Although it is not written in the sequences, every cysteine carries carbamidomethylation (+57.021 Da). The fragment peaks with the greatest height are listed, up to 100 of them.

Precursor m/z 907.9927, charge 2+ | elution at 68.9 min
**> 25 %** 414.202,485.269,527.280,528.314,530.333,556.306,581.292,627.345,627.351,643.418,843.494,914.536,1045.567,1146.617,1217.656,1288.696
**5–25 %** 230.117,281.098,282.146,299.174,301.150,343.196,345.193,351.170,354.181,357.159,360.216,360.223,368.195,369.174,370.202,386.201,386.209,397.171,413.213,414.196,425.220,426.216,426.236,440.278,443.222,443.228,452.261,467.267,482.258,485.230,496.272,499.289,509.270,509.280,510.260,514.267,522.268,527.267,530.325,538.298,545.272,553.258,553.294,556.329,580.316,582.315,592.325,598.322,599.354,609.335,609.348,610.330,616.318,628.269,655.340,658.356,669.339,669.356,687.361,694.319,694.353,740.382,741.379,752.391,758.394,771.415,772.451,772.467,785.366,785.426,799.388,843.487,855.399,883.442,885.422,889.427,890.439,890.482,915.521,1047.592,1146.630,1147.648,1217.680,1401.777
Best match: EVANIAATMAAELGLNVK (near certain)
Modified residues: none
Elemental formula: C78H135N21O26S
Theoretical neutral mass: 1813.9608 Da
Explained intensity: 46%
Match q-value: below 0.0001
Source protein: Ribonuclease Y (rny, A0A3M7TES2)
Protein positions: 345-362
Species: Chryseobacterium nematophagum
Observed mass: 1813.971 Da
Annotation:
- b3-H2O, 282.146
- int(ANI), 299.174
- y3-NH3, 343.196
- y3, 360.223
- a4, 386.201
- b4-NH3, 397.171
- b4, 414.196
- a5, 499.289
- b5-H2O, 509.270
- b5-NH3, 510.260
- b5, 527.280
- y5, 530.333
- b6-H2O, 580.316
- b6-NH3, 581.292
- b6, 598.322
- y12^2, 609.335
- y6, 643.418
- b7, 669.356
- b8-H2O, 752.391
- y7, 772.451
- y16-NH3^2, 785.426
- y8, 843.494
- b9-H2O, 883.442
- y9, 914.536
- y10, 1045.567
- y11, 1146.617
- y12, 1217.656
- y13, 1288.696
- y14, 1401.777

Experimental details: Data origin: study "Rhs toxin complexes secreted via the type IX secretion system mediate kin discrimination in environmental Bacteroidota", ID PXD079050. Species: Chryseobacterium nematophagum. Sample details: material: culture supernatant (secreted proteins); time: overnight culture; extract: TCA precipitation. Digestion of the proteins employed trypsin. The instrument in this experiment was timsTOF HT.